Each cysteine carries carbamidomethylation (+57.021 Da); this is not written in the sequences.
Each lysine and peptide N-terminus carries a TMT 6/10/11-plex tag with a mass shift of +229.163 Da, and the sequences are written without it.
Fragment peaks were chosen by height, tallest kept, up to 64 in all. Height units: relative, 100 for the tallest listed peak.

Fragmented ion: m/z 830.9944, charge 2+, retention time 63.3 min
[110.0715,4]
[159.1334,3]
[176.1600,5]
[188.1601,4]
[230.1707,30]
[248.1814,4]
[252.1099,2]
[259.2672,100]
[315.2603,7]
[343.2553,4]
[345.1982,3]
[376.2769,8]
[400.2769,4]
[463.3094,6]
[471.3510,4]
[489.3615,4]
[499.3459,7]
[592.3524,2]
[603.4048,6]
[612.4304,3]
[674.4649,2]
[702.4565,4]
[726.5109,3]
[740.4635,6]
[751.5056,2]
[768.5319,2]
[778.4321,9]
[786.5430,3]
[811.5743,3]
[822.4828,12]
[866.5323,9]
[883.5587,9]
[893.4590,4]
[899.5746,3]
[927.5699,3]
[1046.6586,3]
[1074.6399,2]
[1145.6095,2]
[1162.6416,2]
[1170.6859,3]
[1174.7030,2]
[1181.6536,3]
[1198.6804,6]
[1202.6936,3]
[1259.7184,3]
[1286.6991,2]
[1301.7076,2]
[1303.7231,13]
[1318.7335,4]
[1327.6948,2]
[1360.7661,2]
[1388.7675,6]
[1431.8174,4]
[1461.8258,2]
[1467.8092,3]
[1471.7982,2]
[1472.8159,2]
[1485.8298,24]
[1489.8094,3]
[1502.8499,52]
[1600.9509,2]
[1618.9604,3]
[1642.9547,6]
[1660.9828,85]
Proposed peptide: IGVIRDWESK
Confidence: near certain, 99%
Modified residues: only the fixed ones
Elemental formula: C70[13C]8H127N17[15N]2O20
Precursor error: +1.7 ppm
Bond coverage: 9 of 9
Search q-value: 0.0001
Source protein: Small ribosomal subunit protein uS3 (rpsC, P21465)
Species: Bacillus subtilis
Residues whose order the peaks leave open: none
Peaks accounted for: whole tag 230.17 | a1 315.26 | b1 343.26 | y1 376.28 | b2 400.28 | y2 463.31 | a3 471.35 | b3 499.35 | y3 592.35 | b4 612.43 | b5-17 751.51 | b5 768.53 | y4 778.43 | p-17(2+) 822.48 | b6-17 866.53 | b6 883.56 | y5 893.46 | y7-17 1145.61 | y7 1162.64 | a8 1170.69 | b8-17 1181.65 | b8 1198.68 | y9-17 1301.71 | y9 1318.73 | p 1660.98
Likely co-fragmented peptide: DKPQFQGETFIHNLK [z=3] - y2 489.36 | y3 603.40 | b2 702.46 | y4 740.46 | b4 927.57 | b5 1074.64 | b6 1202.69 | b7 1259.72 | b8 1388.77 | b9 1489.81

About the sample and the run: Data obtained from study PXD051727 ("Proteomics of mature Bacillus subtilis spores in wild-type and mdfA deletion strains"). Sampled organism(s): Bacillus subtilis PY79. The sample: strain: PY79; material: mature spores; extract: high pH reversed-phase peptide fraction; fraction: 6. Proteins were proteolysed with trypsin. Mass spectrometer: Orbitrap Fusion.